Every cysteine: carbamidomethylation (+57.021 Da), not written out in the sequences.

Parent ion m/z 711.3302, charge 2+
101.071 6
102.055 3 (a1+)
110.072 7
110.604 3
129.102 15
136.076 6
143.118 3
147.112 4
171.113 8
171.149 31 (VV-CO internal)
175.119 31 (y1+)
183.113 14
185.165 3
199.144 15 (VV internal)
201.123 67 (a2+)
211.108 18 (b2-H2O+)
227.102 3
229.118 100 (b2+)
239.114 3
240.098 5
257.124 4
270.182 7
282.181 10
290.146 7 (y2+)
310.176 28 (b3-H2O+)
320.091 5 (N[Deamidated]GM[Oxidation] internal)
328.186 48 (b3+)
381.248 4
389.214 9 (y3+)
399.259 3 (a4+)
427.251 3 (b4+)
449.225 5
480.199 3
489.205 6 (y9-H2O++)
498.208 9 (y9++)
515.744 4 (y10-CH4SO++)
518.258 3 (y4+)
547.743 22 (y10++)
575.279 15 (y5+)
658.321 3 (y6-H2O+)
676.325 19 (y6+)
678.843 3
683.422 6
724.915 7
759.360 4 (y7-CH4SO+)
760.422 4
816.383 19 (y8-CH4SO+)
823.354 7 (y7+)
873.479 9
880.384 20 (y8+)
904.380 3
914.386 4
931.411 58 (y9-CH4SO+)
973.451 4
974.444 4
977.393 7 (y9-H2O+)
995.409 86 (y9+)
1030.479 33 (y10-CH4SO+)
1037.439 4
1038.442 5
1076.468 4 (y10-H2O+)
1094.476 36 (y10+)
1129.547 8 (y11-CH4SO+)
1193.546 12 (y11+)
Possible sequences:
#1 EVVVN[Deamidated]GM[Oxidation]TGEVDR [confident, 99%]
Theoretical neutral mass: 1420.6504 Da; Backbone bonds with an ion: 11 of 12; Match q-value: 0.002

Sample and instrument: The sample analysed here came from Moorella thermoacetica ATCC 39073. The study asks how sporulation temperature affects the structure and protein composition of Moorella thermoacetica spores. Spores were produced at the optimal (55 °C) or low-limit (45 °C) temperature, and total spore protein extracts were compared by label-free shotgun proteomics on three biological replicates per temperature. Sample details: strain: ATCC 39073; material: spores; treatment: sporulation at 55 °C; medium: meat liver agar; extract: total spore protein extract. Peptides were generated by digestion with trypsin. Instrument used: Exactive Plus. Fragmentation used: HCD.